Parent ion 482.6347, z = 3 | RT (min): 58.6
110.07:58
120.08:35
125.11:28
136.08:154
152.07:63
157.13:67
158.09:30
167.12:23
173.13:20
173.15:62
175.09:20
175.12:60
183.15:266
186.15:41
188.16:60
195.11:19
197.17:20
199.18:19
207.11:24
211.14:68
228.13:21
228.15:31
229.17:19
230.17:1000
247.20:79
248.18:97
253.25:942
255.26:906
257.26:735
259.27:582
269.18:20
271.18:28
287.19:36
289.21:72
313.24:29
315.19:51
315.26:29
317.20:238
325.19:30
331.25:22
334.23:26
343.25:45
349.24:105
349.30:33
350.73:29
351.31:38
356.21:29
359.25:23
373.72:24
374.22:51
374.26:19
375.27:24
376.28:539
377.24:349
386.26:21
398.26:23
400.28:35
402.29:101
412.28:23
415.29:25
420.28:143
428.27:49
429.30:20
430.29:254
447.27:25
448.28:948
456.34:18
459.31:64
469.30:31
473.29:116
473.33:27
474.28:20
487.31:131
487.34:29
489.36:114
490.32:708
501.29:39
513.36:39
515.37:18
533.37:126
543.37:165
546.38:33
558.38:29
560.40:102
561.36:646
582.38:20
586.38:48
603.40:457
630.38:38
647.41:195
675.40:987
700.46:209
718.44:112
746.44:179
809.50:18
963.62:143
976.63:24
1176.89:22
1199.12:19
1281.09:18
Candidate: [+229.1629]-FALNAPLNK[+229.1629]
Chance of being right: 0.99
Modifications: a TMT 6/10/11-plex tag on the N-terminus and a TMT 6/10/11-plex tag on K9; Precursor mass error: +1.0 ppm; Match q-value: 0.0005; Order taken from the database: none
Matched peaks:
376.28	y_1 +K[+229.1629]
490.32	y_2 +N
603.40	y_3 +L
700.46	y_4 +P
350.73	y_4 2+
377.24	b_1 +[+229.1629]-F
448.28	b_2 +A
561.36	b_3 +L
675.40	b_4 +N
746.44	b_5 +A
359.25	y_1-NH3
473.29	y_2-NH3
586.38	y_3-NH3
349.24	a_1
420.28	a_2
533.37	a_3
647.41	a_4
718.44	a_5
183.15	int. PL-CO
211.14	int. PL
228.13	int. LN
325.19	int. PLN
120.08	imm F
230.17	cleaved tag

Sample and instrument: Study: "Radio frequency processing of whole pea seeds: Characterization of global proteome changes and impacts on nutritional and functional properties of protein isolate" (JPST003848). Sample organism: Lathyrus oleraceus subsp. oleraceus. The sample: material: seed protein isolate. Digestion protease: trypsin. MS/MS acquired on Q Exactive.